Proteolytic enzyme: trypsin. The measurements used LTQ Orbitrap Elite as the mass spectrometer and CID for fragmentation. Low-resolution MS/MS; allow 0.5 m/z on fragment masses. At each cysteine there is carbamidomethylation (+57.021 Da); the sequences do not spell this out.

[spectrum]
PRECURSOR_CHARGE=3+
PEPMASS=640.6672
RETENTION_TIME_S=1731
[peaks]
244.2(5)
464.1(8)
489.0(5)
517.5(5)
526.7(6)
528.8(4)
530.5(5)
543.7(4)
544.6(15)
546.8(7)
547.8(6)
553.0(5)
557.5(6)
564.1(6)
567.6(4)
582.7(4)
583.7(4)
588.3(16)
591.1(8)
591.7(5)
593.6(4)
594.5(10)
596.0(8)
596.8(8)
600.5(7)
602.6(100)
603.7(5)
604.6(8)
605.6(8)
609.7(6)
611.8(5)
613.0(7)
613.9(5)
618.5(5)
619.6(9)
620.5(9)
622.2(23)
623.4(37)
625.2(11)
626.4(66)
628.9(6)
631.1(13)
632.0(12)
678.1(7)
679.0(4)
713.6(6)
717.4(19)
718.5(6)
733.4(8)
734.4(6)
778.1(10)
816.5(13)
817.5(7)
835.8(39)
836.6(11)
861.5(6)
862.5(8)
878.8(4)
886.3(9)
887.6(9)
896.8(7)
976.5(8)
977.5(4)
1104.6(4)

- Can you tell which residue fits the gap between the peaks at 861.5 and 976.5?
  The gap comes to 115.0. The residue that fits is aspartate (D), residue mass 115.0.

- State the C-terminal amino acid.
  K, that is, lysine.

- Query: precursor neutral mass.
  1918.980 Da; that is (m/z − 1.00728) times 3.

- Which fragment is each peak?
  602.6 b10²⁺ or y15³⁺; 717.4 y6; 588.3 y5; 816.5 y7; 594.5 y10²⁺; 887.6 b15²⁺; 976.5 b8; 733.4 b6; 817.5 y7 M+1; 861.5 b7; 718.5 y6 M+1; 530.5 y9²⁺; 553.0 b9²⁺; 517.5 y4; 1104.6 b9; 977.5 b8 M+1

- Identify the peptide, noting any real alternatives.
  1) DYRQGLQDQVEALKEK (confidence 0.99)

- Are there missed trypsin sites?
  2 altogether: after R3 and K14.

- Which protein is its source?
  Bifunctional protein FolD (folD, Q99V34), residues 14 to 29.

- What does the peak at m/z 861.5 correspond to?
  m/z 861.5 is due to b7, that is, the first 7 residues (DYRQGLQ), charge 1+.

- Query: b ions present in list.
  b6, b7, b8, b9 and b15.